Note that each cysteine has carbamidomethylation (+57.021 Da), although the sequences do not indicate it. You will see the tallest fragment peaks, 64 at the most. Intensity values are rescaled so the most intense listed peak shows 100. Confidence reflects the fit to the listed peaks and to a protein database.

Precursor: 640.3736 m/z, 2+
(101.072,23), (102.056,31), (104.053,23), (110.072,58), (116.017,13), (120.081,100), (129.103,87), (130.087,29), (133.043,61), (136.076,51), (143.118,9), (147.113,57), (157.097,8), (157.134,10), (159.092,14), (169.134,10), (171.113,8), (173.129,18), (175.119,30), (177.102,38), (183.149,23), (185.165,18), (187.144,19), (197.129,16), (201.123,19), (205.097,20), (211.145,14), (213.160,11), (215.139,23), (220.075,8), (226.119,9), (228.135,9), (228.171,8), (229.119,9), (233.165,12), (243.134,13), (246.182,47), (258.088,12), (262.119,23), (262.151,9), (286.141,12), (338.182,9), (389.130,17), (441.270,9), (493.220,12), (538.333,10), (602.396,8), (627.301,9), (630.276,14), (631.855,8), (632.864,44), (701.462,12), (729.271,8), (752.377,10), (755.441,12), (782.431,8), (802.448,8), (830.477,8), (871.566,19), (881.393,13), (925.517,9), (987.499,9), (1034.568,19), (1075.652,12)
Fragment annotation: 147.113 y1 +K, 246.182 y2 +V, 701.462 y6, 871.566 y8 +GL, 1075.652 y10 +GF, 538.333 y10^2, 205.097 b2 +GF, 262.119 b3 +G, 1034.568 b10, 129.103 y1-18, 130.087 y1-17, 228.171 y2-18, 177.102 a2, 120.081 F immonium
Proposed peptide: GFGFGLVKLDVK [99%]
Mods: none | Share of listed intensity explained: 37% | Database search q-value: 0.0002

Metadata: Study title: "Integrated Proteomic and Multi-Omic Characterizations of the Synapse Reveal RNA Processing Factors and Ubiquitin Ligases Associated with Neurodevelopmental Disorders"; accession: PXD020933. The study covers Homo sapiens and Mus musculus. Recorded for this sample: strain: hiPSC-derived induced neurons; material: induced neurons; time: 3 weeks; extract: postsynaptic density fraction. Peptides were generated by digestion with trypsin. MS instrument: Q Exactive | fragmentation: HCD.